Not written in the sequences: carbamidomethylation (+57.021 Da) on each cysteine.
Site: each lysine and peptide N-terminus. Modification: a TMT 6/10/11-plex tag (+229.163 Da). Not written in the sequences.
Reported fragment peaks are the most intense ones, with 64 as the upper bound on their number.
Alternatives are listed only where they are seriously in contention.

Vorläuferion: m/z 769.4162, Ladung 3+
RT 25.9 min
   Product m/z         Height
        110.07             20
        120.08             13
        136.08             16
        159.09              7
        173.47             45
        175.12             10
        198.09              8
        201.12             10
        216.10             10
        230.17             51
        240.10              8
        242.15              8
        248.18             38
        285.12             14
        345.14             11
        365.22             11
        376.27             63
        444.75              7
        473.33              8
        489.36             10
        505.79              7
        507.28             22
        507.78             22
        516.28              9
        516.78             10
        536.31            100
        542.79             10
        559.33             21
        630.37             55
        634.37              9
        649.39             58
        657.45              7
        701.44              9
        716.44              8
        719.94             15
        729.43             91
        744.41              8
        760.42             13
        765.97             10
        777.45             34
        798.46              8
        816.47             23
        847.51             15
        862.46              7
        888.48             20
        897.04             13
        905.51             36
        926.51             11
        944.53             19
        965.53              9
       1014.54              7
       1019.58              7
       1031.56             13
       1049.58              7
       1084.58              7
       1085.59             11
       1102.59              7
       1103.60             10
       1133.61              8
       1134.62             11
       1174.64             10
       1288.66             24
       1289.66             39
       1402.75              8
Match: SLEAVSQSAADIQQICK 0.99
PTMs: only the fixed ones
Molecular formula: C92[13C]8H170N24[15N]2O33S
Error: -3.7 ppm
Matched intensity: 60%
From protein: 60S ribosomal protein l9-like protein (CTHT_0009740, G0S0E5)
Organism: Chaetomium thermophilum
Order not shown by the fragments: S1-E3
Matched peaks: 198.09 (internal-SQ-H2O) | 216.10 (internal-SQ) | 230.17 (intact tag) | 242.15 (internal-IQ) | 345.14 (internal-SAAD) | 376.27 (y1) | 536.31 (y2) | 559.33 (b3) | 630.37 (b4) | 649.39 (y3) | 701.44 (a5) | 729.43 (b5) | 760.42 (y4-NH3) | 777.45 (y4) | 798.46 (b6-H2O) | 816.47 (b6) | 888.48 (y5-NH3) | 905.51 (y5) | 926.51 (b7-H2O) | 944.53 (b7) | 1031.56 (b8) | 1084.58 (b9-H2O) | 1102.59 (b9) | 1103.60 (b9 isotope) | 1133.61 (y7) | 1134.62 (y7 isotope) | 1288.66 (b11)

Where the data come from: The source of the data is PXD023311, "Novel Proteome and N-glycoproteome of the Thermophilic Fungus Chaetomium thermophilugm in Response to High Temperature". The sample originates from Thermochaetoides thermophila. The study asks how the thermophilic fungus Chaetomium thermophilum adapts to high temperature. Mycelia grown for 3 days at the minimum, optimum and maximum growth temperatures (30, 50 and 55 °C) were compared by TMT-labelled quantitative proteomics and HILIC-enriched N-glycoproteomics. Conditions of this sample: strain: CGMCC 3.17990; material: mycelium; medium: CCM medium; time: 3 days growth; temperature: 30, 50 and 55 °C mixed in one TMT set; fraction: 5. Proteolysis was carried out with trypsin. Instrument: Q Exactive Plus, HCD.